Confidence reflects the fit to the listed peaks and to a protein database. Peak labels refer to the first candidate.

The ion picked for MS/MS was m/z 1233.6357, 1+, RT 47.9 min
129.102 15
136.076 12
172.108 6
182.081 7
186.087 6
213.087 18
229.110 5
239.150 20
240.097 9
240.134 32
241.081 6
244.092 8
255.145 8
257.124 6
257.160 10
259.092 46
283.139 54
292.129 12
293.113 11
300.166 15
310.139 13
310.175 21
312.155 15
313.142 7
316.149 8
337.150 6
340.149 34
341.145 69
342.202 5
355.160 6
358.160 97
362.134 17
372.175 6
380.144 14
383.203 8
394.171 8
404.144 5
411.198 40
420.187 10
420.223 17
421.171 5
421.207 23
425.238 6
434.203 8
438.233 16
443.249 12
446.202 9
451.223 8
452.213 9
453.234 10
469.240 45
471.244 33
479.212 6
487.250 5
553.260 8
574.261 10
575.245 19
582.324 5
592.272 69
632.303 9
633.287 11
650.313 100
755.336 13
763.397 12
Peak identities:
182.081	y1 +Y
310.175	y2 +K
438.233	y3 +Q
553.260	y4 +D
650.313	y5 +P
763.397	y6 +I
259.092	b2 +EE
358.160	b3 +V
471.244	b4 +L
420.223	y3-H2O
632.303	y5-H2O
633.287	y5-NH3
443.249	a4
341.145	internal-PDQ
342.202	internal-EVL
469.240	internal-PDQK
136.076	Imm-Y
Match: EEVLIPDQKY
Conf.: very high, 99%
Also possible: nothing close
Modified residues: none; Formula: C56H88N12O19; Error: -0.4 ppm; Backbone bonds with an ion: 8 of 9; Order not fixed by the main ion series: none
Likely interfering peptide: YSEVYPGQQY, 1+, precursor 1233.54. Ions: y2 310.139, b3 380.144, b4 479.212, y5 592.272, y6 755.336

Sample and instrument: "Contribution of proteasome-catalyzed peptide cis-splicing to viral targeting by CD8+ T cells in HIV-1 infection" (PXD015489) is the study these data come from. Biological source: Homo sapiens. Recorded for this sample: strain: C8166; material: T cell line cells; treatment: uninfected; extract: HLA class I-bound peptides (W6/32 immunoprecipitation). Prep note: protease digestion skipped. Spectra were acquired on Orbitrap Fusion Lumos.